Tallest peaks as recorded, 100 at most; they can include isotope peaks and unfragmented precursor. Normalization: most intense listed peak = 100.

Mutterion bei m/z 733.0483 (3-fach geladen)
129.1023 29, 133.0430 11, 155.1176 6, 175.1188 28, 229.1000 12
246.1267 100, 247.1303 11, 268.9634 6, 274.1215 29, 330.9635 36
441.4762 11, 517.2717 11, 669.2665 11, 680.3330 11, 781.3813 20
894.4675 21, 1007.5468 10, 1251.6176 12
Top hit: C(+57.02)LLGGLGFKEDIITYLNDR
Chance of being right: 90%
Modifications: carbamidomethylation on C1
Theoretical neutral mass: 2196.1249 Da
Explained intensity: 70%
Bonds covered: 8 of 18
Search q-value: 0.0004
Measured neutral mass: 2196.123 Da
Peak annotations: a(1)+ 133.0430 | y(1)+ 175.1188 | a(2)+ 246.1267 | a(2)+ M+1 247.1303 | b(2)+ 274.1215 | y(4)+ 517.2717 | y(5)+ 680.3330 | y(6)+ 781.3813 | y(7)+ 894.4675 | y(8)+ 1007.5468 | y(10)+ 1251.6176

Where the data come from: The sample was sourced from Rattus norvegicus. Conditions of this sample: method: nanoLC-MS/MS, data-dependent acquisition, label-free. Protein digestion was performed with trypsin.